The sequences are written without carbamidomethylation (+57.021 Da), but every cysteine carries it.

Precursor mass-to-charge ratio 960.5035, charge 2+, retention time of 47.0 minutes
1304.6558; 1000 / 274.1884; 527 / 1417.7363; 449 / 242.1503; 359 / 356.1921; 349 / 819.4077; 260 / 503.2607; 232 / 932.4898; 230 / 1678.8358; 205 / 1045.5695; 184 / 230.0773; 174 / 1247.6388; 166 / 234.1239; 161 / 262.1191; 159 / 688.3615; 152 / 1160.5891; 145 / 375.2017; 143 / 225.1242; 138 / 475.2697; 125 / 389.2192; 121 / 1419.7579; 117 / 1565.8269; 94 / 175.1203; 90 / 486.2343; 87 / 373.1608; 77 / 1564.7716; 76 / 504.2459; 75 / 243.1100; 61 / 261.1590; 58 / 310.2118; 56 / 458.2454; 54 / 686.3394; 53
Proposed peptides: {"LQNFIGSDIIMALDDVR": "99%"}
Modifications: none
Molecular formula: C84H138N22O27S
Precursor mass error: +5.3 ppm
Explained intensity: 89%
Stretches of unproven order: L1-Q2, A12-L13
Peaks accounted for:
1304.6558: y(12)
274.1884: y(2)
1417.7363: y(13)
242.1503: b(2)
356.1921: b(3)
819.4077: y(7)
503.2607: b(4)
932.4898: y(8)
1678.8358: y(15)
1045.5695: y(9)
1247.6388: y(11)
234.1239: int. NF-CO
262.1191: int. NF
688.3615: y(6)
1160.5891: y(10)
375.2017: int. NFI
225.1242: b(2)-NH3
475.2697: a(4)
389.2192: y(3)
175.1203: y(1)
486.2343: b(4)-NH3
504.2459: y(4)
243.1100: int. QN
261.1590: int. FI

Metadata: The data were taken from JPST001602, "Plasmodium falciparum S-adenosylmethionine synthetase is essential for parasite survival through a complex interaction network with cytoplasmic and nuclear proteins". Experimental condition: organism: Plasmodium falciparum; strain: NF54; extract: streptavidin pull-down of biotinylated proteins; method: nanoLC-MS/MS Orbitrap Exploris 480 DDA positive mode. Protein cleavage by trypsin. Fragmentation type: HCD.